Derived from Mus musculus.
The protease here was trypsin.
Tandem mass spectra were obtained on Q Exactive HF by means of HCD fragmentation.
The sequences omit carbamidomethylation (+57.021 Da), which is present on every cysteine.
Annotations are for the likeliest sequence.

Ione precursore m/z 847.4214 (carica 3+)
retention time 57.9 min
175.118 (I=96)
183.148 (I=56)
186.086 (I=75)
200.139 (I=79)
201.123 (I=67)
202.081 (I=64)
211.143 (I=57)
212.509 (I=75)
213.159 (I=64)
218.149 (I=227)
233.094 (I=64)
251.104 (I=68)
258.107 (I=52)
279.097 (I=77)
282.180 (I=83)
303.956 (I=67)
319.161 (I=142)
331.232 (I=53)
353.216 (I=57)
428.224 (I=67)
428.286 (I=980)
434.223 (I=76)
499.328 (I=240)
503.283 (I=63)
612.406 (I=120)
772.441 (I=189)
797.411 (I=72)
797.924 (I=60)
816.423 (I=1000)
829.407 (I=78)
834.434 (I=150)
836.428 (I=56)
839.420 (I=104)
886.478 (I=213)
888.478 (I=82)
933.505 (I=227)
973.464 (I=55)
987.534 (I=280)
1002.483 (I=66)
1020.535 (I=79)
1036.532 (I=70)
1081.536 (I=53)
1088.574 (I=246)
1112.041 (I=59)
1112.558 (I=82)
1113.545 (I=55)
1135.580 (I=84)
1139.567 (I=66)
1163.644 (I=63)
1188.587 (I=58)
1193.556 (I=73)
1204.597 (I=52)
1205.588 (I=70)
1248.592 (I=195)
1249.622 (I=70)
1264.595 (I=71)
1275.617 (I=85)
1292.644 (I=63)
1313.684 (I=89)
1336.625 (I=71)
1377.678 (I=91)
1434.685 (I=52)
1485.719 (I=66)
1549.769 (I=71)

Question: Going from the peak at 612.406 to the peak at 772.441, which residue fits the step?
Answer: The gap is 160.035, which matches cysteine (C) with carbamidomethylation, residue mass 160.031.

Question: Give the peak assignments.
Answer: 183.148 = int(PL-CO), 186.086 = int(NA), 200.139 = y2-H2O, 201.123 = y2-NH3, 202.081 = int(NS), 211.143 = int(PL), 213.159 = int(IV), 218.149 = y2, 251.104 = a2, 279.097 = b2, 282.180 = int(LAP), 331.232 = y3, 353.216 = int(APLA), 428.286 = y4, 499.328 = y5, 612.406 = y6, 772.441 = y7, 816.423 = b7-H2O, 834.434 = b7, 886.478 = y8, 933.505 = b8, 987.534 = y9, 1020.535 = b9, 1088.574 = y10, 1188.587 = b11-NH3, 1248.592 = y11, 1275.617 = b12-NH3, 1292.644 = b12

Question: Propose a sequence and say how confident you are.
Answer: YDNSLKIVSNASCTTNCLAPLAK (near certain)

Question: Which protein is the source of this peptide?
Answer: Glyceraldehyde-3-phosphate dehydrogenase (Gapdh, P16858), residues 138 to 160; it is shared, with other genes numbering 2.

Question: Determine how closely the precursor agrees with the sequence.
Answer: The mass error is +0.5 ppm, as the calculated m/z is 847.4210.

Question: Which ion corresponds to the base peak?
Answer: The ion b7-H2O accounts for m/z 816.423: the first 7 residues (YDNSLKI), charge 1+ after loss of water.

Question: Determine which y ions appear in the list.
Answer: y2, y3, y4, y5, y6, y7, y8, y9, y10 and y11.